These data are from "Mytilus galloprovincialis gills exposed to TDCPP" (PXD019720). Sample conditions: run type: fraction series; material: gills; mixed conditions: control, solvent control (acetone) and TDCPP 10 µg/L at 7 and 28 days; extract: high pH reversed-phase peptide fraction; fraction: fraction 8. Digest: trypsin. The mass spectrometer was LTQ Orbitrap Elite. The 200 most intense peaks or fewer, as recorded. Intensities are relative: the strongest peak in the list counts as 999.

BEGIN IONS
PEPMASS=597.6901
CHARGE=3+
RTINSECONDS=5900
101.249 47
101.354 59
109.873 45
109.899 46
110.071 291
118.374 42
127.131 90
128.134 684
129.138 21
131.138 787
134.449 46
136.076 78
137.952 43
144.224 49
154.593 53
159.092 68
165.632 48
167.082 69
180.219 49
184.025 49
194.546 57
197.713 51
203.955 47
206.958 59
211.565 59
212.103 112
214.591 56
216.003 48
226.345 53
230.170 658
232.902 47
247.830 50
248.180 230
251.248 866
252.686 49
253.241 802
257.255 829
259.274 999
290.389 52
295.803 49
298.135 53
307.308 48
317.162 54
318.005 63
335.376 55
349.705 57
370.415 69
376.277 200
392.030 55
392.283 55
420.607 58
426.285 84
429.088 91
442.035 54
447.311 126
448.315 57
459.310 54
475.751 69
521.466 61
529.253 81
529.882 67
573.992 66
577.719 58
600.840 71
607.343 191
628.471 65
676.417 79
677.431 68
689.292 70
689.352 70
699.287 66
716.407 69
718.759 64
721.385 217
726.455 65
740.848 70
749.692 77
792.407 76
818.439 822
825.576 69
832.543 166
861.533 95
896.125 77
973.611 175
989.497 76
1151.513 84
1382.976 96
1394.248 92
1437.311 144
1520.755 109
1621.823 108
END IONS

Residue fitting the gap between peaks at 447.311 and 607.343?
A difference of 160.032 is observed; it matches cysteine (C) with carbamidomethylation, residue mass 160.031.

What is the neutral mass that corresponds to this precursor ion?
That works out to 1790.048 Da: (m/z − 1.00728) × 3.

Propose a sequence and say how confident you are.
(+229.16)-K(+229.16)SWIPNC(+57.02)AK(+229.16)
ID confidence: 0.99
Also possible: none found

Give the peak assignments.
ion	m/z
tag reporter	127.131
tag reporter	128.134
tag reporter	129.138
tag reporter	131.138
Imm-W	159.092
tag ion	230.170
y1+	376.277
y2+	447.311
y2+ isotope	448.315
y3+	607.343
y4+	721.385
y5+	818.439
a3+	832.543
b4+	973.611

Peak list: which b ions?
b4.

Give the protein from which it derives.
Dynein axonemal heavy chain (MGAL_10B087308, A0A8B6GAC4), residues 348 to 356.

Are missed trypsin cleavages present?
Count: 1. Location: after K1.